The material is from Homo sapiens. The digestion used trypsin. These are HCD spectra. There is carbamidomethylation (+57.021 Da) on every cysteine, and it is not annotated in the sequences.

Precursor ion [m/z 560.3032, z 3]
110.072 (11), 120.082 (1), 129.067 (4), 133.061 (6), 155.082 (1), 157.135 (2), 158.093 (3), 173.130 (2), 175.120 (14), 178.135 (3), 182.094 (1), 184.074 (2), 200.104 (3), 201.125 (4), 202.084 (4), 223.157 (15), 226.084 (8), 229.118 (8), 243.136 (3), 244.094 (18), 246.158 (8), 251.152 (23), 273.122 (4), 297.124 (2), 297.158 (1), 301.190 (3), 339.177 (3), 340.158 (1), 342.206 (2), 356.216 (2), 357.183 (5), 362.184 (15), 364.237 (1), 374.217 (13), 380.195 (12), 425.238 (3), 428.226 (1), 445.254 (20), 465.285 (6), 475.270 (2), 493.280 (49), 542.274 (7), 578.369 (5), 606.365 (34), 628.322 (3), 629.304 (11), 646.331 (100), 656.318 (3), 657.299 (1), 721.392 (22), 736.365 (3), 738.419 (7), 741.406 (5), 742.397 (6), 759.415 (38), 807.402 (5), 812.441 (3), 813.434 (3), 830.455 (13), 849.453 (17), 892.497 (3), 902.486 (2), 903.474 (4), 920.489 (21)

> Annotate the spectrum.
y1+	175.120
y2+	246.158
y3+	374.217
y4+	445.254
y6+	646.331
y7+	759.415
y8+	830.455
b2+	251.152
b3+	380.195
b4+	493.280
b5+	606.365
b6+	721.392
b7+	849.453
b8+	920.489
y1-NH3+	158.093
y4-NH3+	428.226
y5-NH3+	542.274
y6-H2O+	628.322
y6-NH3+	629.304
y7-H2O+	741.406
y8-H2O+	812.441
y8-NH3+	813.434
b3-H2O+	362.184
b4-H2O+	475.270
b8-H2O+	902.486
a2+	223.157
a4+	465.285
a5+	578.369
a8+	892.497
internal LS-CO	173.130
internal SN-H2O	184.074
internal QA	200.104
internal LS	201.125
internal SN	202.084
internal LD	229.118
internal IE	243.136
internal DQ	244.094
internal SNA	273.122
internal ILD	342.206
imm(H)	110.072

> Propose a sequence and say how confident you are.
1. HIEILDQALSNAQAR, probability 99%

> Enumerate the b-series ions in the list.
b2, b3, b4, b5, b6, b7 and b8.

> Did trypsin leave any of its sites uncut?
None present.